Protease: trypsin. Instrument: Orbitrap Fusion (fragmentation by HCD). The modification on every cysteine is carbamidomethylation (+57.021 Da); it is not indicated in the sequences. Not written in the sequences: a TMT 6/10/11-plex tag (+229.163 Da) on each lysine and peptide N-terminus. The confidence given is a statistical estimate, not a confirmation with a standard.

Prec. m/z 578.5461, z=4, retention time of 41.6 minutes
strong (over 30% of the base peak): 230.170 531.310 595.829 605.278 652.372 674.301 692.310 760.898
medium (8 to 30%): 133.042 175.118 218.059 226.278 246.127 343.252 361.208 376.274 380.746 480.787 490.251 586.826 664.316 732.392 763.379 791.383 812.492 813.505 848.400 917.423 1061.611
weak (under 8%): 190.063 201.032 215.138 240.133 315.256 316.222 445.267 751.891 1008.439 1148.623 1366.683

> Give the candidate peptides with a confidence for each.
MEDSVGCLETAEEVKR - 0.99

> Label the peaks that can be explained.
133.04 = imm C(cam), 175.12 = y(1), 190.06 = int(GC-CO), 218.06 = int(GC), 230.17 = intact tag, 316.22 = y(3)++, 361.21 = b(1), 380.75 = y(4)++, 445.27 = y(5)++, 480.79 = y(6)++, 490.25 = b(2), 531.31 = y(7)++, 586.83 = y(8)-H2O++, 595.83 = y(8)++, 605.28 = b(3), 652.37 = y(9)++, 664.32 = a(4), 674.30 = b(4)-H2O, 692.31 = b(4), 732.39 = y(10)++, 751.89 = y(11)-H2O++, 760.90 = y(11)++, 763.38 = a(5), 791.38 = b(5), 848.40 = b(6), 1008.44 = b(7), 1061.61 = y(7)

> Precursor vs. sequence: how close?
The m/z calculates to 578.5473, so the error is -2.1 ppm.